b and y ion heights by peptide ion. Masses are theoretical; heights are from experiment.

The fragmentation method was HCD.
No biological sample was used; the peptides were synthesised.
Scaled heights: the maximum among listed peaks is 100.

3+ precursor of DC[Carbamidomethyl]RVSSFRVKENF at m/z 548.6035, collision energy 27
166.086: 100.0 y1+, 280.129: 12.5 y2+, 504.738: 25.0 b8++, 537.267: 50.0 y4+, 554.272: 25.0 b9++, 618.319: 37.5 b10++, 682.841: 75.0 b11++, 739.862: 62.5 b12++

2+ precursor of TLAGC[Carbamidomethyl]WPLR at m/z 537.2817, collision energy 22
175.119: 2.0 y1+, 215.139: 49.0 b2+, 286.176: 11.0 b3+, 343.198: 2.0 b4+, 366.187: 2.0 y5++, 385.256: 9.0 y3+, 430.216: 14.0 y7++, 486.758: 6.0 y8++
503.228: 2.0 b5+, 571.335: 9.0 y4+, 689.308: 2.0 b6+, 731.366: 5.0 y5+, 788.387: 27.0 y6+, 859.424: 100.0 y7+

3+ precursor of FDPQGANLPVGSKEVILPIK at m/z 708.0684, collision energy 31
147.113: 33.3 y1+, 260.197: 7.1 y2+, 263.103: 28.6 b2+, 357.250: 92.9 y3+, 470.334: 26.2 y4+, 488.214: 2.4 b4+, 513.832: 4.8 y9++, 542.342: 11.9 y10++
545.235: 2.4 b5+, 583.418: 9.5 y5+, 616.273: 4.8 b6+, 640.403: 66.7 y12++, 682.486: 11.9 y6+, 696.945: 11.9 y13++, 753.966: 11.9 y14++, 789.485: 9.5 y15++
811.529: 19.0 y7+, 817.996: 100.0 y16++, 882.025: 21.4 y17++, 930.551: 33.3 y18++, 939.624: 4.8 y8+, 1026.656: 4.8 y9+, 1083.677: 23.8 y10+, 1182.746: 4.8 y11+
1279.798: 50.0 y12+

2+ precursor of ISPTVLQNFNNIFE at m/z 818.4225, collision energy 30
148.060: 31.0 y1+, 201.123: 11.0 b2+, 295.129: 100.0 y2+, 298.176: 10.0 b3+, 399.224: 5.0 b4+, 498.292: 26.0 b5+, 611.376: 8.0 b6+, 739.435: 10.0 b7+
1000.546: 4.0 b9+, 1138.553: 5.0 y9+, 1228.632: 18.0 b11+, 1341.716: 11.0 b12+

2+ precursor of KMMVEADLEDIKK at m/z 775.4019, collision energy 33
147.113: 40.7 y1+, 260.143: 25.9 b2+, 275.208: 74.1 y2+, 388.292: 51.9 y3+, 391.183: 37.0 b3+, 490.252: 33.3 b4+, 503.319: 37.0 y4+, 580.314: 3.7 y10++
619.294: 22.2 b5+, 632.361: 18.5 y5+, 645.834: 7.4 y11++, 690.331: 14.8 b6+, 711.354: 22.2 y12++, 745.445: 44.4 y6+, 805.358: 25.9 b7+, 860.472: 25.9 y7+
918.442: 18.5 b8+, 931.509: 51.9 y8+, 1047.485: 14.8 b9+, 1060.552: 85.2 y9+, 1159.620: 63.0 y10+, 1162.512: 74.1 b10+, 1275.596: 29.6 b11+, 1290.661: 100.0 y11+
1403.691: 11.1 b12+, 1421.701: 44.4 y12+

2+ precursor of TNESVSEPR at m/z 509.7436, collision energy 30
175.119: 4.0 y1+, 216.098: 73.0 b2+, 272.172: 68.0 y2+, 345.140: 21.0 b3+, 401.214: 10.0 y3+, 432.173: 6.0 b4+, 459.220: 2.0 y8++, 488.246: 97.0 y4+
587.315: 61.0 y5+, 674.347: 100.0 y6+, 803.389: 95.0 y7+, 917.432: 6.0 y8+

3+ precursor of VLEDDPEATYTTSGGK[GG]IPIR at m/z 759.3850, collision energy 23
175.119: 6.0 y1+, 213.160: 61.0 b2+, 342.202: 13.0 b3+, 385.256: 30.0 y3+, 457.229: 7.0 b4+, 471.280: 5.0 y8++, 498.340: 8.0 y4+, 521.804: 4.0 y9++
572.256: 17.0 b5+, 653.859: 6.0 y11++, 704.383: 9.0 y12++, 739.902: 5.0 y13++, 797.499: 7.0 y6+, 852.949: 73.0 y15++, 854.521: 22.0 y7+, 910.463: 19.0 y16++
941.553: 16.0 y8+, 967.976: 39.0 y17++, 970.436: 4.0 b9+, 1032.498: 100.0 y18++, 1042.600: 11.0 y9+, 1089.040: 14.0 y19++, 1143.648: 14.0 y10+, 1306.711: 6.0 y11+
1478.796: 3.0 y13+